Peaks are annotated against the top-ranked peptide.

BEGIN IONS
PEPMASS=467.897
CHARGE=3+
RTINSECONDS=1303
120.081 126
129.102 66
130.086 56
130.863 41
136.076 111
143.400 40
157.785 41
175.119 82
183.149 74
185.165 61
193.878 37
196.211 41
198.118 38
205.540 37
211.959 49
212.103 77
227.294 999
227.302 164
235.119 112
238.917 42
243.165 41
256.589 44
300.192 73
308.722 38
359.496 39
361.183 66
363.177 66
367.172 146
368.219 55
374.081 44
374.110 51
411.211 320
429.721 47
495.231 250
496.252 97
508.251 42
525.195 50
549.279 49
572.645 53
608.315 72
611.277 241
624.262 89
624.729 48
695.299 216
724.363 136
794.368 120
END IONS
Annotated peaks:
367.172: y3+
495.231: y5+
525.195: b4+
608.315: y6+
624.262: b5+
695.299: b6+
794.368: b7+
Top candidate: EEHEVAVLGAPHN
P(correct): 99%
Next best: nothing close
Mods: none | Monoisotopic mass: 1400.6684 Da | Backbone bonds with an ion: 6 of 12 | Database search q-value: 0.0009 | Taxon: Homo sapiens | Observed mass: 1400.669 Da | Residues whose order the peaks leave open: E1-E4, G9-A10, P11-N13

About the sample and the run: Sampled organism(s): Homo sapiens. Peptides were generated by digestion with trypsin. Recorded with HCD fragmentation (instrument: Orbitrap Exploris 480).